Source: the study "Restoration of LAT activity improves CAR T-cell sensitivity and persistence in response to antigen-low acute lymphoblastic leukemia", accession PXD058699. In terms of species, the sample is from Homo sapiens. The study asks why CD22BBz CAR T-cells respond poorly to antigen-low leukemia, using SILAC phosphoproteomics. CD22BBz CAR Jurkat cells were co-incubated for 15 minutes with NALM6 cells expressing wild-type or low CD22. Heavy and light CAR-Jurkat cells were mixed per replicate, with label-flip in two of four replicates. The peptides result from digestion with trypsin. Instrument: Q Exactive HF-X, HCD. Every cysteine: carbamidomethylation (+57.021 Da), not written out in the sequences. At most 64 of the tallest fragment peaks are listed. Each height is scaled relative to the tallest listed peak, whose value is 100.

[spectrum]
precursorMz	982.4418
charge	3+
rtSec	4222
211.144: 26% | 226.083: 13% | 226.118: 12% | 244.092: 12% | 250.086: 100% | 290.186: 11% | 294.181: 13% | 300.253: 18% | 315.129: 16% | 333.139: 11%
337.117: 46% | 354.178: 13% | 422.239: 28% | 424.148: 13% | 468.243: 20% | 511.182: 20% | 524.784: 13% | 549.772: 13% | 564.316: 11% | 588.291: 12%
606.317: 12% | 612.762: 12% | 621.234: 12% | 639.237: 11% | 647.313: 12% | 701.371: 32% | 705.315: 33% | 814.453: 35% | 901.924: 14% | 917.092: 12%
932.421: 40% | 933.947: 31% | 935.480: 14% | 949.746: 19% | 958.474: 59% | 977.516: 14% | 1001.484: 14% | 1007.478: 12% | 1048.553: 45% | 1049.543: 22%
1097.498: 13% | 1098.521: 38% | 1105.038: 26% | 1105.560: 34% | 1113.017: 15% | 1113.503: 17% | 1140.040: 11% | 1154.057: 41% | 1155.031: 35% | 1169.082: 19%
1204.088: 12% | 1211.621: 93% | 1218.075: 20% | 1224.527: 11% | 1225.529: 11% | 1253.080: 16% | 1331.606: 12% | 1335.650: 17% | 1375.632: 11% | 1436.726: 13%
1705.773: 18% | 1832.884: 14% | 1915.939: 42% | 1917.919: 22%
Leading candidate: LPPQQHIYAYPQQMHT[Phospho]PPVQSSSAC
Posterior probability: 0.99
Could also be: -
Formula: C126H190N35O41PS2
Mass error: -0.1 ppm
Backbone bonds with an ion: 15 of 24
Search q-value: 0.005
Protein match: E3 SUMO-protein ligase RanBP2 (RANBP2, P49792)
Species: Homo sapiens
Observed mass: 2944.304 Da
Specificity: one end was not made by the enzyme
Stretches of unproven order: L1-P2, P3-Q5, P11-Q12, Q13-H15, P17-V19, A24-C25
Interpreted peaks:
* 250.086 = y(2) +AC
* 337.117 = y(3) +S
* 424.148 = y(4) +S
* 511.182 = y(5) +S
* 639.237 = y(6) +Q
* 932.421 = y(9) +PPV
* 211.144 = b(2) +LP
* 564.316 = b(5) +PQQ
* 701.371 = b(6) +H
* 814.453 = b(7) +I
* 977.516 = b(8) +Y
* 1048.553 = b(9) +A
* 524.784 = b(9)++
* 1211.621 = b(10) +Y
* 606.317 = b(10)++
* 1436.726 = b(12) +PQ
* 1832.884 = b(15) +QMH
* 1154.057 = b(19)++
* 1218.075 = b(20)++ +Q
* 621.234 = y(6)-H2O
* 290.186 = b(3)-H2O
* 1915.939 = b(16)-H3PO4
* 958.474 = b(16)-H3PO4++
* 1105.038 = b(19)-H3PO4++
* 1169.082 = b(20)-H3PO4++
* 1253.080 = b(21)-NH3++
* 1375.632 = b(24)-NH3++
* 226.118 = PQ internal
* 294.181 = PPV internal
* 333.139 = SSSA internal
* 354.178 = PQQ internal
* 422.239 = PPVQ internal
* 588.291 = PPQQH internal